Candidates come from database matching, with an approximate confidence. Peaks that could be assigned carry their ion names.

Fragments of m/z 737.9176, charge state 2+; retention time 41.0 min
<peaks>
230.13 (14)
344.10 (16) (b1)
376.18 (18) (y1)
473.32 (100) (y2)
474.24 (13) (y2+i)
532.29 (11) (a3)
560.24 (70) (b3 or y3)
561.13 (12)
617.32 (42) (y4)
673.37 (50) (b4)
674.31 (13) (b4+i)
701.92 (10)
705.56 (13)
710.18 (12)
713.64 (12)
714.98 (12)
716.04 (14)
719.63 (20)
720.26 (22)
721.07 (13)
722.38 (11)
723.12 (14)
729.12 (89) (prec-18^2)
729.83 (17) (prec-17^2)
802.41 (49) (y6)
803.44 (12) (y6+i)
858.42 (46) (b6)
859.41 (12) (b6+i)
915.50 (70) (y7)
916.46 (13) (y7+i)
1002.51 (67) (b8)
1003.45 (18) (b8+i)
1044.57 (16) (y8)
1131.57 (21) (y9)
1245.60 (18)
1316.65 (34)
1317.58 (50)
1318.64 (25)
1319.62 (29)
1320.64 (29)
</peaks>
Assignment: (tmt)-NSELGQGSPK(tmt) [confident]
Mods: a TMT 6/10/11-plex tag on the N-terminus and a TMT 6/10/11-plex tag on K10 | Precursor error: +0.9 ppm | Intensity explained: 68% | Bond coverage: 7 of 9 | Source protein: Microtubule-associated protein (Map4, A0A0G2JFH2) | Position in protein: 587-596 | Neutral mass: 1473.821 Da | Order taken from the database: G5-Q6, G7-S8

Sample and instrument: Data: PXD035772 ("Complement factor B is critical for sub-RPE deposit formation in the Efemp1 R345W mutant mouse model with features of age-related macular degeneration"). This sample is of Mus musculus origin. Protein digestion was performed with trypsin. Spectra from Orbitrap Fusion Lumos, fragmentation method CID. Fragment tolerance: 0.5 m/z.